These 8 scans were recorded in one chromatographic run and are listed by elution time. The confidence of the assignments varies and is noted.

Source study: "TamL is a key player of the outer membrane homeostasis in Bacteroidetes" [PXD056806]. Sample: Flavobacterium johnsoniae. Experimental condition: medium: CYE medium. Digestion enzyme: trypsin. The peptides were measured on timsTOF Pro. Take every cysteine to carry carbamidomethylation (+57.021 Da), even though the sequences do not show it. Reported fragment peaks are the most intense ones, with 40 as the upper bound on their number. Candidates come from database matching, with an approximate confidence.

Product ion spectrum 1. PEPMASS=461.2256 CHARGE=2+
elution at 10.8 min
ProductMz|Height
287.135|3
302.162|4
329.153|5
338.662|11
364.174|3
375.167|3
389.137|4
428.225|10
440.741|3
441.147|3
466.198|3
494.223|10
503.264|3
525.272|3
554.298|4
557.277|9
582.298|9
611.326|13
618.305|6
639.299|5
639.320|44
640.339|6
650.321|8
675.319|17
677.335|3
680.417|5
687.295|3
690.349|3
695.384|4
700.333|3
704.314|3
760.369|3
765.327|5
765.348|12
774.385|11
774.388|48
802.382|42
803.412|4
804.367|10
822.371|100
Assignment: VGDRPGGYT
Posterior probability: 99%
Modifications: none; Theoretical neutral mass: 920.4352 Da; Precursor error: +1.6 ppm; Intensity explained: 71%; Protein: Large ribosomal subunit protein bL17 (rplQ, A5FN14)
Identified fragments: 822.371 (y8), 774.388 (a8), 639.320 (b7), 802.382 (b8), 611.326 (a7), 765.348 (y7), 494.223 (y5), 428.225 (b4), 804.367 (y8-H2O), 582.298 (b6), 650.321 (y6), 329.153 (int GDR), 375.167 (int PGGY), 525.272 (b5)

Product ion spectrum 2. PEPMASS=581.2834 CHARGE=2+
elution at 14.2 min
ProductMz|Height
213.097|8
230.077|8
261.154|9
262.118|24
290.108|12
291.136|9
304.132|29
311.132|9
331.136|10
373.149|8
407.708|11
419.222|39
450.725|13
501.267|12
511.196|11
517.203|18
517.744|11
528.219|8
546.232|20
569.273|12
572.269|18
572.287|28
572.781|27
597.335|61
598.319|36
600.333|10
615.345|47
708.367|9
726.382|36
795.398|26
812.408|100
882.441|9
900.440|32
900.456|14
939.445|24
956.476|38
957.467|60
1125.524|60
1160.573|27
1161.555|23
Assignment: GFGSSQ(-nh3)PVASNK
Posterior probability: 35%
Close rivals: GFGSSQPVASN(-nh3)K - 15%; another sequence or form - 50%
Localization is not certain.
Identified fragments for the leading candidate: 597.335 (y6-H2O), 957.467 (y10), 615.345 (y6), 419.222 (y4), 598.319 (y6-NH3), 726.382 (y7), 900.440 (y9), 795.398 (y8-H2O), 939.445 (y10-H2O), 262.118 (b3), 1161.555 (precursor), 572.269 (precursor-H2O 2+), 450.725 (y9 2+), 501.267 (y5-NH3), 331.136 (b4-H2O), 882.441 (y9-H2O), 261.154 (y2), 708.367 (y7-H2O)

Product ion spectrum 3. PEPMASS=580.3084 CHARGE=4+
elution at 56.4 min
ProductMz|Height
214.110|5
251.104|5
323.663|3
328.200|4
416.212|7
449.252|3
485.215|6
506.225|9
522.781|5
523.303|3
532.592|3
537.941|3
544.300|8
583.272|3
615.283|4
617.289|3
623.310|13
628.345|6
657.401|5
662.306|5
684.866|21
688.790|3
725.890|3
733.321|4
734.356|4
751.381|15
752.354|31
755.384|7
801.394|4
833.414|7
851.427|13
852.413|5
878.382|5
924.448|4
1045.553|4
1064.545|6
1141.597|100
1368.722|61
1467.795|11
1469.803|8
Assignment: HITVN(deam)GEVVNIPSYHLKPGDK
Posterior probability: 90%
Modifications: deamidation on N5; Theoretical neutral mass: 2317.2066 Da; Precursor error: -0.9 ppm; Intensity explained: 73%; Protein: Small ribosomal subunit protein uS4 (rpsD, A5FN16)
Identified fragments: 1141.597 (y10), 1368.722 (y12), 752.354 (b7), 684.866 (y12 2+), 851.427 (b8), 623.310 (b6), 1467.795 (y13), 544.300 (y5), 833.414 (b8-H2O), 416.212 (y4), 1064.545 (b10), 485.215 (int PSYH), 522.781 (y9 2+), 251.104 (int SY), 657.401 (y6), 734.356 (b7-H2O), 725.890 (y13-NH3 2+)

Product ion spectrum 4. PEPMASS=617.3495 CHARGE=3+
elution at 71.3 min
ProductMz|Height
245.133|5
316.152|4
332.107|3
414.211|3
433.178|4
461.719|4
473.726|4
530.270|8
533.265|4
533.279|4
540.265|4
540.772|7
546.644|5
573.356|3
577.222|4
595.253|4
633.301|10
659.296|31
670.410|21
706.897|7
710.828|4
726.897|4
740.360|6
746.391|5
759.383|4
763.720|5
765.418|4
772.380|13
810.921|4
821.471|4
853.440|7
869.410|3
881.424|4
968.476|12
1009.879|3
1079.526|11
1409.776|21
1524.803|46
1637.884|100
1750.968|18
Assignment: unassigned

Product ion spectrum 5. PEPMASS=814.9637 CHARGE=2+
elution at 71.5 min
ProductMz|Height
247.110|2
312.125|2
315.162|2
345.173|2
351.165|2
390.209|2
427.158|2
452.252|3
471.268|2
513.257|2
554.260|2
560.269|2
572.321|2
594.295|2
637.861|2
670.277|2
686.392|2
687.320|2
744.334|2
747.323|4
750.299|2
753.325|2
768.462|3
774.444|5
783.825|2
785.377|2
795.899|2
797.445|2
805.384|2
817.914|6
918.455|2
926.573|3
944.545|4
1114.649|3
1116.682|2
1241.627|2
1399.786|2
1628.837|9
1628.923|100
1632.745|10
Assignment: TKN(deam)GLGIGILNAVTEK
Posterior probability: 80%
Close rivals: another sequence or form - 20%
Identified fragments: 1628.923 (precursor), 774.444 (y7), 944.545 (y9), 1114.649 (y11), 1399.786 (y14)

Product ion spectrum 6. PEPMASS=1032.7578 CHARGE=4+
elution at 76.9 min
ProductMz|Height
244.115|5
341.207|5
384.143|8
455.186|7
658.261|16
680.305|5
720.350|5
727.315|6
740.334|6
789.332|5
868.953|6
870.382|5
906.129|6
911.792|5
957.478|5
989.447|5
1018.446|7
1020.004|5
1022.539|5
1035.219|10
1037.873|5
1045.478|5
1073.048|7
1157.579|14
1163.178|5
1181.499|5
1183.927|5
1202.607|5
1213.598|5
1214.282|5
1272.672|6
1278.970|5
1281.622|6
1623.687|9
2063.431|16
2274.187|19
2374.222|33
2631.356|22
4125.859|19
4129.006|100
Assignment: TGAGN(deam)AADPYVYNTTSGITQTSSINSHDWFGALINLNKK
Posterior probability: 45%
Close rivals: TGAGNAADPYVYNTTSGITQTSSINSHDWFGALINLNKK via the M+1 peak - 5%; another sequence or form - 50%
The 1 Da shift has two readings: isotope or deamidation.
Identified fragments for the leading candidate: 2374.222 (y21), 2631.356 (y24), 1623.687 (b17-H2O), 1073.048 (y19 2+), 455.186 (b6-H2O), 1018.446 (b11), 1272.672 (y23 2+), 1181.499 (b12), 1022.539 (y18 2+)

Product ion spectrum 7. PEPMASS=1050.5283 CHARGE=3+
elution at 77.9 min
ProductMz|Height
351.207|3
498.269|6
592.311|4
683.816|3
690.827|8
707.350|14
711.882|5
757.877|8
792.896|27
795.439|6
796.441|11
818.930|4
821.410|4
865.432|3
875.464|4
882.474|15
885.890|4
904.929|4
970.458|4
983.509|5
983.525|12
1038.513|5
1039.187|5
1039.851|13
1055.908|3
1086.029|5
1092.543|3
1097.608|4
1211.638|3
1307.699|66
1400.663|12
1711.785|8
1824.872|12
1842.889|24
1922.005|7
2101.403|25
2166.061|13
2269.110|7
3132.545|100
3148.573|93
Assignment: AHVANVDPFYNTALAGSNPNLTSPLSFGFK
Posterior probability: 90%
Modifications: none; Theoretical neutral mass: 3148.5618 Da; Precursor error: +0.4 ppm; Intensity explained: 42%
Identified fragments: 1307.699 (y12), 792.896 (b15 2+), 1842.889 (b18), 882.474 (y8), 707.350 (b7), 1824.872 (b18-H2O), 1400.663 (b13), 983.525 (y9), 1711.785 (b17-NH3), 1922.005 (y19), 498.269 (y4), 795.439 (y7), 818.930 (y16 2+), 875.464 (y17 2+), 821.410 (b16 2+), 970.458 (b19 2+), 592.311 (b6), 351.207 (y3), 865.432 (y8-NH3)

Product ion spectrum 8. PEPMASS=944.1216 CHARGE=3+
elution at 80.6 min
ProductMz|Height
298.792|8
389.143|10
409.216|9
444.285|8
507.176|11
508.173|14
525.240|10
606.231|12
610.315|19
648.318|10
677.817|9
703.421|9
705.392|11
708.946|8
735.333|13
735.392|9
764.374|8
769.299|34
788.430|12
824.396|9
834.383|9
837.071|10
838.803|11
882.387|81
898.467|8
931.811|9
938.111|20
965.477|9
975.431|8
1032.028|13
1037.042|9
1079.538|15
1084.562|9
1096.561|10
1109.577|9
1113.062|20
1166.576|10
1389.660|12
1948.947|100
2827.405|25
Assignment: EDDFVYLPTDPLASTSYEN(deam)ILGGNAK
Posterior probability: 45%
Close rivals: EDDFVYLPTDPLASTSYENILGGN(deam)AK - 30%; another sequence or form - 25%
Localization is not certain.
Identified fragments for the leading candidate: 1948.947 (y19), 882.387 (b7), 769.299 (b6), 1113.062 (y21 2+), 938.111 (precursor-H2O 3+), 1079.538 (y10), 606.231 (b5), 507.176 (b4), 1166.576 (y11), 677.817 (y13 2+), 898.467 (y9-H2O)